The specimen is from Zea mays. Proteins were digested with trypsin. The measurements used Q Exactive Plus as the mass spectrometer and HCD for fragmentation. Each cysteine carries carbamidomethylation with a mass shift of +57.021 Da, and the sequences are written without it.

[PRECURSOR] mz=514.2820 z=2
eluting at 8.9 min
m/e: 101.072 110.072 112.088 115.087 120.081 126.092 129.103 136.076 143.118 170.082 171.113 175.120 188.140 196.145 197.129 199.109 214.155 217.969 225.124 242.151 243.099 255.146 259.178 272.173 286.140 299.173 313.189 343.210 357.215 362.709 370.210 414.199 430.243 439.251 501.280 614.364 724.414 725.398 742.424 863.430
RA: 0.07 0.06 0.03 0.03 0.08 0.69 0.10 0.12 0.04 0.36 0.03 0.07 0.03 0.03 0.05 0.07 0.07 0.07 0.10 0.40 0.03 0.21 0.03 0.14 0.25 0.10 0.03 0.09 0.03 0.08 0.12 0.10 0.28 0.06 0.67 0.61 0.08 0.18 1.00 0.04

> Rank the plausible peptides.
AK[Malonyl]QIASAPR - 99%

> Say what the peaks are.
101.072 = immonium Q; 112.088 = immonium R-NH3; 175.120 = y1; 214.155 = int. QI-CO; 242.151 = int. QI; 255.146 = y2-NH3; 272.173 = y2; 286.140 = b2; 299.173 = y6-NH3++; 313.189 = int. QIA; 343.210 = y3; 362.709 = y7-H2O++; 414.199 = b3; 430.243 = y4; 501.280 = y5; 614.364 = y6; 724.414 = y7-H2O; 725.398 = y7-NH3; 742.424 = y7